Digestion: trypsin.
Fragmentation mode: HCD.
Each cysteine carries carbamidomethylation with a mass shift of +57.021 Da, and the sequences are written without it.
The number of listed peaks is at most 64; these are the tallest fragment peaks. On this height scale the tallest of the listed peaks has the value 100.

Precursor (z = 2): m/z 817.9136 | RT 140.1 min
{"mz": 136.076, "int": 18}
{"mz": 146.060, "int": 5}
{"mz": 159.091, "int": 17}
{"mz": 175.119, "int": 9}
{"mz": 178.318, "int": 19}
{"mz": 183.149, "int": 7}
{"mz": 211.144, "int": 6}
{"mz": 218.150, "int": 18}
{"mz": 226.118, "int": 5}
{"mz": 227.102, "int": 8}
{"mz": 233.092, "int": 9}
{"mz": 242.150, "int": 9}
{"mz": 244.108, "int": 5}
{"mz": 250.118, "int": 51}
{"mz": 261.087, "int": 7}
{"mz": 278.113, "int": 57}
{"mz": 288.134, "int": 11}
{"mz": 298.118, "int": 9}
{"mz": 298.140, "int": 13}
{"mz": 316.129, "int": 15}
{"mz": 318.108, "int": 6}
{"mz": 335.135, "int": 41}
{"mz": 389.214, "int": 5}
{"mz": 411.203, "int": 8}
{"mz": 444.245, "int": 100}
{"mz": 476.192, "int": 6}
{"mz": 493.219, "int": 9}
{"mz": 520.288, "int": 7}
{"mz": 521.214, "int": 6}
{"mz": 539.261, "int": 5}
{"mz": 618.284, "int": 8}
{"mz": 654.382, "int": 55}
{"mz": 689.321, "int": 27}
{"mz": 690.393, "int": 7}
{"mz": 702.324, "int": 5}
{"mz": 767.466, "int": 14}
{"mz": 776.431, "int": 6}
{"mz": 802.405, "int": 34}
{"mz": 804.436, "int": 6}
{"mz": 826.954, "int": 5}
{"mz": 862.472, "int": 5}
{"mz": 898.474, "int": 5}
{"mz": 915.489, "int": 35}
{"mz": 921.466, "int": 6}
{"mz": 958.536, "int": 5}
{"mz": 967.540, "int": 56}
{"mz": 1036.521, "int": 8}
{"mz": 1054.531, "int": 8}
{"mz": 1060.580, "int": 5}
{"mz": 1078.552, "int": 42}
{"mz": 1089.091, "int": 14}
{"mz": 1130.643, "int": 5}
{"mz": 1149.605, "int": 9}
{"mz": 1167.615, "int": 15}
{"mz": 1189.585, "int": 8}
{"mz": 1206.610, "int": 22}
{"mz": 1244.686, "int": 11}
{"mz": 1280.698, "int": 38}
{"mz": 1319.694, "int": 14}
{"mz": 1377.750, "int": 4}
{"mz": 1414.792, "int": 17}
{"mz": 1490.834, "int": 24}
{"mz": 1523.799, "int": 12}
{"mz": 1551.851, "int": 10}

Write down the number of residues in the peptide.
13 residues in total.

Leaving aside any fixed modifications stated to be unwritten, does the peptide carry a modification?
No.

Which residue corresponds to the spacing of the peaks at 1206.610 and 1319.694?
The difference is 113.084, which corresponds to leucine or isoleucine (L/I), residue mass 113.084.

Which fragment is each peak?
m/z 175.119: y1 +R
m/z 389.214: y3 +VD
m/z 618.284: y5 +ND
m/z 689.321: y6 +A
m/z 802.405: y7 +L
m/z 915.489: y8 +L
m/z 1078.552: y9 +Y
m/z 1206.610: y10 +Q
m/z 1319.694: y11 +L
m/z 316.129: b2 +EW
m/z 1189.585: y10-NH3
m/z 298.118: b2-H2O
m/z 411.203: b3-H2O
m/z 539.261: b4-H2O
m/z 702.324: b5-H2O
m/z 288.134: a2
m/z 136.076: imm Y
m/z 159.091: imm W

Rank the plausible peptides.
EWLQYLLANDVDR
Confidence in the match: near certain, 99%
Close rivals: none close
Apparently also in the isolation window: NYGWPLATHGINYSLLPIPEAK [z=3] - y2 218.150, b2 278.113, b3 335.135, y4 444.245, b4 521.214, y6 654.382, y7 767.466, y10 1130.643, y11 1244.686, y13 1414.792, y14 1551.851